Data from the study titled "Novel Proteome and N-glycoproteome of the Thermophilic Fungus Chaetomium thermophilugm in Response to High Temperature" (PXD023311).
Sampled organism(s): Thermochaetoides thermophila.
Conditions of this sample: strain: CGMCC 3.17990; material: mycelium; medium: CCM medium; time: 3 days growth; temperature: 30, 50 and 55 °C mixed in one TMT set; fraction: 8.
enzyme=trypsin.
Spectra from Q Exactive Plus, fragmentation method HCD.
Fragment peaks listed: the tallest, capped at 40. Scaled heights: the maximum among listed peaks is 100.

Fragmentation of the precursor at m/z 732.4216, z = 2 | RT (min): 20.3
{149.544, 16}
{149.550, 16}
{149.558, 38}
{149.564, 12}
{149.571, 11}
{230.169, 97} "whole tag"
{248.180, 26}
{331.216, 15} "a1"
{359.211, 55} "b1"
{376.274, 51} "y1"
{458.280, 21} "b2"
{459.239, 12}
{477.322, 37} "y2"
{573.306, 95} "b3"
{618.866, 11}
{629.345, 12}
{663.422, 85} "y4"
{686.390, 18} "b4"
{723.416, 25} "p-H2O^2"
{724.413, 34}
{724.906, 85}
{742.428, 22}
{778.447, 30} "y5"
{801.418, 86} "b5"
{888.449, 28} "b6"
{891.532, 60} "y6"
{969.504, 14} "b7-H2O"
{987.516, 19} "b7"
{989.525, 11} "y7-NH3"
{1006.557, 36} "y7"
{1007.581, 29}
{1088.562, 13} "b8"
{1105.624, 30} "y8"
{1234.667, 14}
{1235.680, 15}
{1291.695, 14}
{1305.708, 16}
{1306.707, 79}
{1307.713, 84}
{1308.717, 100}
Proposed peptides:
1. [TMT6plex]-EVDLDSVTK[TMT6plex] (very high, 99%)
Mods: a TMT 6/10/11-plex tag on the N-terminus and a TMT 6/10/11-plex tag on K9
Elemental formula: C58[13C]8H112N12[15N]2O22
Intensity explained: 56%
Residues whose order the peaks leave open: none